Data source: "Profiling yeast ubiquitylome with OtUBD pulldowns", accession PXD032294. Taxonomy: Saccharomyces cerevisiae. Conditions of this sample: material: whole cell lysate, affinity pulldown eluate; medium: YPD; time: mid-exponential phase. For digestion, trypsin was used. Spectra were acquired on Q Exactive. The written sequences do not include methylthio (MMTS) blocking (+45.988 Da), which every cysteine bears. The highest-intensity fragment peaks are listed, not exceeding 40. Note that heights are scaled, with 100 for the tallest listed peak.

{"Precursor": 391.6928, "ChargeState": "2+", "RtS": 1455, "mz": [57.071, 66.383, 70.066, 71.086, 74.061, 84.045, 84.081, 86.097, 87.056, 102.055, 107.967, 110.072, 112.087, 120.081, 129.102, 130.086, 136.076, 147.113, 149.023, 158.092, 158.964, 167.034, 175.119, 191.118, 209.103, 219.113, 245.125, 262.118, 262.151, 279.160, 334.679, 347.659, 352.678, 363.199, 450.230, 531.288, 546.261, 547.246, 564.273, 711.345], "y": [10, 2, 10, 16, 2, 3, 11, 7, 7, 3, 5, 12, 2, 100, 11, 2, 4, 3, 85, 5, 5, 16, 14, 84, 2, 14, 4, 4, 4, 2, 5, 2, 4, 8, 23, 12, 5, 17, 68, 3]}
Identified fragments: y(1) 175.119, y(2) 262.151, y(3) 363.199, y(4) 450.230, y(5) 564.273, y(6) 711.345, b(2) 219.113, y(1)-NH3 158.092, y(2)-NH3 245.125, y(5)-H2O 546.261, y(5)-NH3 547.246, y(6)-NH3(2+) 347.659, a(2) 191.118, int FN 262.118, T immonium 74.061, N immonium 87.056, R-NH3 immonium 112.087, F immonium 120.081
Peptide matches:
1) AFNSTSR: 0.99
Molecular formula: C32H51N11O12
Calculated monoisotopic mass: 781.3719 Da
Explained intensity: 61%
Backbone bonds with an ion: 6 of 6
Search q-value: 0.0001
Neutral mass: 781.371 Da
Residues whose order the peaks leave open: none